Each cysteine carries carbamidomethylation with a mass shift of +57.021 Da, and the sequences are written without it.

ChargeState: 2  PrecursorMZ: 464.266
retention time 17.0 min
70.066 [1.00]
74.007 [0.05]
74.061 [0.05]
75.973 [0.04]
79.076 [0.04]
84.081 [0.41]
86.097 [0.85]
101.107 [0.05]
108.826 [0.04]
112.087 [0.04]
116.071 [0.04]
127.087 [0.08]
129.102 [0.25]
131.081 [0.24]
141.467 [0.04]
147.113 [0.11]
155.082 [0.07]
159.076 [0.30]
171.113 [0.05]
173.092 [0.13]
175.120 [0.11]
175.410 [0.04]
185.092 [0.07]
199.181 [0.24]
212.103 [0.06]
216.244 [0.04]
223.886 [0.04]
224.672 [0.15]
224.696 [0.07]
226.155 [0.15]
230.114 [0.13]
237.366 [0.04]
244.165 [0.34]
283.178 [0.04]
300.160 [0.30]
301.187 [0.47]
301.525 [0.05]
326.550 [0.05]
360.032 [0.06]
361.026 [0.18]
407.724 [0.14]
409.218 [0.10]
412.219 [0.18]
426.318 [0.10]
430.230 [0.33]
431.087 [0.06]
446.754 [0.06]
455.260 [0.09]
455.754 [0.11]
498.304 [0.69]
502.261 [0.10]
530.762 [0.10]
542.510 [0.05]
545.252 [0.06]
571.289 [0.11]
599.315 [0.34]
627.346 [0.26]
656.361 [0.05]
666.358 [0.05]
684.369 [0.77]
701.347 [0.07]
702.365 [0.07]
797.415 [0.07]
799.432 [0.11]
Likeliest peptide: IIRDEGPK
Estimated confidence: firm
Modifications: none | Formula: C40H70N12O13 | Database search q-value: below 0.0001 | Source protein: Nucleotide-binding protein OGH68_21505 (OGH68_21505, A0ABY6I9V0) | Residues: 112-119 | Species: Streptomyces peucetius
Identified fragments:
imm. P: 70.066
imm. K-NH3: 84.081
imm. L/I: 86.097
imm. K: 101.107
imm. R-NH3: 112.087
internal GP-CO: 127.087
y1-H2O: 129.102
y1: 147.113
internal GP: 155.082
a2: 199.181
y2-H2O: 226.155
y2: 244.165
y3-H2O: 283.178
y3: 301.187
y7^2: 407.724
y4-H2O: 412.219
y4: 430.230
p-H2O^2: 455.260
p-NH3^2: 455.754
b4: 498.304
y5: 545.252
b5: 627.346
b6-H2O: 666.358
b6: 684.369
y7-NH3: 797.415

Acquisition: Sampled organism(s): Streptomyces peucetius subsp. caesius. The peptides result from digestion with trypsin. Run on Q Exactive HF, fragmented with HCD.